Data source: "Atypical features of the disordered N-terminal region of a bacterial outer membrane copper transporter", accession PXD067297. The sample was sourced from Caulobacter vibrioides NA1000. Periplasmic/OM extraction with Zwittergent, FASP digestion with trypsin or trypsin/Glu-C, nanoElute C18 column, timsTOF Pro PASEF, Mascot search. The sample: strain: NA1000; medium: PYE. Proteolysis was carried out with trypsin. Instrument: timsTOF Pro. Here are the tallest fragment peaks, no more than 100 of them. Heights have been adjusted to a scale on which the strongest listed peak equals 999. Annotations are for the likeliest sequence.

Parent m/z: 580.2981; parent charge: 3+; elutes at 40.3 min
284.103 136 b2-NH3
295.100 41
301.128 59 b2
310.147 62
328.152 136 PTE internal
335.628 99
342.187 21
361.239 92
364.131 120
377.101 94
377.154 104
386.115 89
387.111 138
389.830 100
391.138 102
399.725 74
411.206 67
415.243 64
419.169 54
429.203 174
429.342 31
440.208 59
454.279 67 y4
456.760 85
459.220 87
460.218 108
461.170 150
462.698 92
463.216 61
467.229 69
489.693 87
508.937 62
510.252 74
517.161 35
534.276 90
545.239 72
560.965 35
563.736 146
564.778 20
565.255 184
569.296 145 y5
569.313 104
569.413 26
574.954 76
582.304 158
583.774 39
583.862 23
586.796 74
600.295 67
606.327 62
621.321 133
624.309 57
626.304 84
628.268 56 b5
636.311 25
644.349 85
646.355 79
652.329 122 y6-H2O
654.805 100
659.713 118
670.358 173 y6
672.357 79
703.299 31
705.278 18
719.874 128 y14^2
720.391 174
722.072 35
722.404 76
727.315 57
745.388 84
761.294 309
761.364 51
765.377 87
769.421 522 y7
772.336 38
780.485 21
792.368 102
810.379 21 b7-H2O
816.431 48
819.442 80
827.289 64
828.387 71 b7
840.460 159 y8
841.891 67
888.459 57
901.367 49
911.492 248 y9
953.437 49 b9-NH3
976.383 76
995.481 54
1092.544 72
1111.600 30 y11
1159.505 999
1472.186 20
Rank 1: WNPTETVAAVTDLHGK 0.99
Modified residues: none; Formula: C77H119N21O25; Calculated monoisotopic mass: 1737.8686 Da; Matched intensity: 23%; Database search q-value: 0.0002; Protein's organism: Caulobacter vibrioides